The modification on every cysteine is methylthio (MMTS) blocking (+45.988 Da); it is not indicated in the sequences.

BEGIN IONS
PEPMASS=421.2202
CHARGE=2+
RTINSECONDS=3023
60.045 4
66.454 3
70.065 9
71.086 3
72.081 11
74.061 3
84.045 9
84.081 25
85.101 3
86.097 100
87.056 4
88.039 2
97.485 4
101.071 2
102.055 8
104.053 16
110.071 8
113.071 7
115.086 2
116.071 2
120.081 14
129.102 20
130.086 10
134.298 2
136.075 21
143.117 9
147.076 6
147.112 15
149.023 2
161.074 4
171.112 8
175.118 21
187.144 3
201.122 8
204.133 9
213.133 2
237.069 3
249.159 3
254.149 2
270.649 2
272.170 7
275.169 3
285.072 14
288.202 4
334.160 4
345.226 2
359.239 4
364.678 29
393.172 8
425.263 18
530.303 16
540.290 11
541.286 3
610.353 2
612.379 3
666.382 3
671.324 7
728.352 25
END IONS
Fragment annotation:
86.097	immonium L/I
88.039	immonium D
104.053	immonium M
110.071	immonium H
143.117	a2
171.112	b2
175.118	y1
270.649	y4(2+)
288.202	y2
334.160	b6(2+)
364.678	y6(2+)
425.263	y3
540.290	y4
671.324	y5
728.352	y6
ID: LGMDHLR
ID confidence: 99%
Not ruled out: n/a
Mods: none
Elemental formula: C35H60N12O10S
Error: -2.1 ppm
Share of listed intensity explained: 48%
Bonds covered: 6 of 6
Protein match: Clathrin coat assembly protein AP180B (YAP1802, P53309)
Species: Saccharomyces cerevisiae
Measured neutral mass: 840.426 Da
Residues whose order the peaks leave open: none

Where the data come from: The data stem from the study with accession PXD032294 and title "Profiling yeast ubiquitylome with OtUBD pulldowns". The sample was obtained from Saccharomyces cerevisiae. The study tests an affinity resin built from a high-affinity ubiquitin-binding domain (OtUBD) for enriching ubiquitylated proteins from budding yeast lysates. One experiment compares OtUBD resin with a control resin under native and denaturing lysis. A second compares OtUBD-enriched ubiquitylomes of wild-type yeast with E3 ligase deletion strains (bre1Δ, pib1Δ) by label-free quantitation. Sample details: material: whole cell lysate, affinity pulldown eluate; medium: YPD; time: mid-exponential phase. Proteins were subjected to digestion with trypsin. Acquisition was done on Q Exactive.